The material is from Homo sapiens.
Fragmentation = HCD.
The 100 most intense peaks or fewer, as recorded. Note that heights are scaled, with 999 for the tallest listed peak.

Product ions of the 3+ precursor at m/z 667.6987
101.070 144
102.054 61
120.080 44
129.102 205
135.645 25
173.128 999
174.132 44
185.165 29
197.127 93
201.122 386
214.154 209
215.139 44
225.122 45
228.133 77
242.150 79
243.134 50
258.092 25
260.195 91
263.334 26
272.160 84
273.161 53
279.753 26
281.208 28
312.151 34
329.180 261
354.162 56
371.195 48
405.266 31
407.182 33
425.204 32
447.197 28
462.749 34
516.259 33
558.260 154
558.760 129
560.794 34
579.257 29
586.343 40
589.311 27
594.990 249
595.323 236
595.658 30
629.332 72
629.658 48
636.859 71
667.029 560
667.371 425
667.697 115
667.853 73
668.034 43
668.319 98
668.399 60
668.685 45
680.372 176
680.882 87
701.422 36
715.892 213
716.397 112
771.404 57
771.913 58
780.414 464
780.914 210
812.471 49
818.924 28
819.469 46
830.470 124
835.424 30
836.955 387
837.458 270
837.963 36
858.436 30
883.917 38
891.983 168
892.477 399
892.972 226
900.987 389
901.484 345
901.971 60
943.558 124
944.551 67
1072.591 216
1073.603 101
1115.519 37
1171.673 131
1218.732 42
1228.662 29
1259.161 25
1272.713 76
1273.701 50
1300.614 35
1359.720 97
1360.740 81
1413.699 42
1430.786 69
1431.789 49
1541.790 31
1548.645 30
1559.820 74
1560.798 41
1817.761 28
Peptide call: TVQIEASTVEIEERGVKL [confident, 99%]
Molecular formula: C86H149N23O31 | Calculated monoisotopic mass: 2000.0790 Da | Matched intensity: 64% | Cleavages seen: 12 of 17 | Protein: Septin-2 (SEPTIN2, Q15019) | Location: 78-95 | Order taken from the database: T1-V2, E13-V16, K17-L18
Fragment matches: 260.195: y2, 701.422: y6, 830.470: y7, 943.558: y8, 1072.591: y9, 1171.673: y10, 586.343: y10(2+), 1272.713: y11, 636.859: y11(2+), 680.372: y12(2+), 1430.786: y13, 715.892: y13(2+), 1559.820: y14, 780.414: y14(2+), 836.955: y15(2+), 900.987: y16(2+), 201.122: b2, 329.180: b3, 812.471: y7-H2O, 1541.790: y14-H2O, 771.404: y14-H2O(2+), 891.983: y16-H2O(2+), 892.477: y16-NH3(2+), 312.151: b3-NH3, 173.128: a2, 667.697: precursor(3+), 214.154: int. QI-CO, 215.139: int. IE-CO, 225.122: int. IE-H2O, 228.133: int. VQ, 242.150: int. QI, 243.134: int. IE, 101.070: immonium Q, 102.054: immonium E, 174.132: a2 isotope, 668.034: precursor(3+) isotope, 716.397: y13(2+) isotope, 780.914: y14(2+) isotope, 837.458: y15(2+) isotope, 837.963: y15(2+) 2nd isotope, 892.972: y16-NH3(2+) isotope, 901.484: y16(2+) isotope, 1073.603: y9 isotope, 1431.789: y13 isotope